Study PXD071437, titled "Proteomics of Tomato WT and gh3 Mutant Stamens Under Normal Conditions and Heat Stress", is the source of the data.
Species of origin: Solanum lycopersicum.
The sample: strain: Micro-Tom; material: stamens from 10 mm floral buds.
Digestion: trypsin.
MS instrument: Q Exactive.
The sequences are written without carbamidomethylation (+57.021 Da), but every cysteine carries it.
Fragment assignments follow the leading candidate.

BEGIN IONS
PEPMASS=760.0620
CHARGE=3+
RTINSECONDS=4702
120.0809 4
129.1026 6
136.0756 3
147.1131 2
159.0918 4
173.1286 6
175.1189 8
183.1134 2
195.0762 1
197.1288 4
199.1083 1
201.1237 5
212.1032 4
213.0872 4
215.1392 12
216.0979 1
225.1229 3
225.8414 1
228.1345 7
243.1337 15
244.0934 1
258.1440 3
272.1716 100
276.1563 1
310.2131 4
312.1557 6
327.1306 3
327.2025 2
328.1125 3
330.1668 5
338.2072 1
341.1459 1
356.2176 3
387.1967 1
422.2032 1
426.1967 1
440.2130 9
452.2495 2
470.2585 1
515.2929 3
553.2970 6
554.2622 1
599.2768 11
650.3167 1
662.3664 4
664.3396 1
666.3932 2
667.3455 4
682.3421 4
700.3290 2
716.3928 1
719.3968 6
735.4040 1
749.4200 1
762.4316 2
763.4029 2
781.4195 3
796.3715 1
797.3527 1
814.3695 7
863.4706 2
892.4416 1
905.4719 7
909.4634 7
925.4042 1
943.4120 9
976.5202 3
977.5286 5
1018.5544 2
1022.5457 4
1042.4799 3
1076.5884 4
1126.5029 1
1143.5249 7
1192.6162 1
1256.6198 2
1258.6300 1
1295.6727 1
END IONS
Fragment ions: y1 +R at 175.1189; y2 +P at 272.1716; y3 +D at 387.1967; y5 +PD at 599.2768; y6 +T at 700.3290; y7 +N at 814.3695; y8 +E at 943.4120; y9 +V at 1042.4799; y10 +T at 1143.5249; y11 +I at 1256.6198; b2 +EL at 243.1337; b3 +I at 356.2176; b4 +N at 470.2585; b6 +PD at 682.3421; b7 +V at 781.4195; b8 +Q at 909.4634; b9 +I at 1022.5457; y7-17 at 797.3527; y8-18 at 925.4042; y10-17 at 1126.5029; b2-18 at 225.1229; b3-18 at 338.2072; b4-18 at 452.2495; b6-18 at 664.3396; b7-18 at 763.4029; b8-17 at 892.4416; a2 at 215.1392; internal TV-28 at 173.1286; internal TV-18 at 183.1134; internal TP at 199.1083; internal TV at 201.1237; internal NP at 212.1032; internal PD at 213.0872; internal NT at 216.0979; internal IN at 228.1345; internal EN at 244.0934; internal PDV at 312.1557; internal NPD at 327.1306; internal PDD at 328.1125; internal TVE at 330.1668; internal NPDV at 426.1967; internal INPD at 440.2130; internal PDVQI at 553.2970
Possible peptides:
- ELINPDVQIITVENTPDDPR [good]
Formula: C98H160N26O36 | Theoretical neutral mass: 2277.1489 Da | Precursor error: +6.7 ppm | Matched intensity: 75% | Cleavages seen: 16 of 19 | Protein match: UDP-glucuronate decarboxylase (LOC101263507, A0A3Q7FZG5) | Protein positions: 282-301 | Protein's organism: Solanum lycopersicum | Residues the ladder does not order: E1-L2, P5-D6, P16-D17